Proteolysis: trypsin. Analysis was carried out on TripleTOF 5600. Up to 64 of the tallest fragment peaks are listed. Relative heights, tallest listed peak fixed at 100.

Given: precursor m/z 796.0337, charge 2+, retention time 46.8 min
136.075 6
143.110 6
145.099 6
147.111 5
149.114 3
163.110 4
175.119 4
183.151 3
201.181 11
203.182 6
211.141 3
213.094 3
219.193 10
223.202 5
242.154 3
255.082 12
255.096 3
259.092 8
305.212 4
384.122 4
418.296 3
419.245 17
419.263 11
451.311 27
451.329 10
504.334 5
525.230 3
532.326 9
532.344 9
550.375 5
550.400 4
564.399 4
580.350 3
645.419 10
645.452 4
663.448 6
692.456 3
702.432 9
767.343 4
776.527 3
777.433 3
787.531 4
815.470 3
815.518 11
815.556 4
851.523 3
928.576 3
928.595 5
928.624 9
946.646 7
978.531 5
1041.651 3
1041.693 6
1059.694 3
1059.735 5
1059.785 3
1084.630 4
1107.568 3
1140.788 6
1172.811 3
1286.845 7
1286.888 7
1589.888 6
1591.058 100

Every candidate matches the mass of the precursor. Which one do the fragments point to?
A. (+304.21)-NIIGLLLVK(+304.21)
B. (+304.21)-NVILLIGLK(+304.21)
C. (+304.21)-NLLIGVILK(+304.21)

A. Matched b and y fragment ions: 12 for A, 5 for B and 10 for C.

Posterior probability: 90%
Other contenders: (+304.21)-NIIGLILVK(+304.21) (confidence 10%)
Assigned peaks, taking the likeliest candidate: 305.21 tag ion; 419.26 b1; 451.31 y1; 504.33 a2; 532.34 b2; 550.38 y2; 645.42 b3; 645.45 y3-H2O; 702.43 b4; 787.53 p-NH3++; 815.52 b5; 928.62 b6; 946.65 y6; 1041.69 b7; 1059.74 y7; 1140.79 b8; 1172.81 y8; 1591.06 p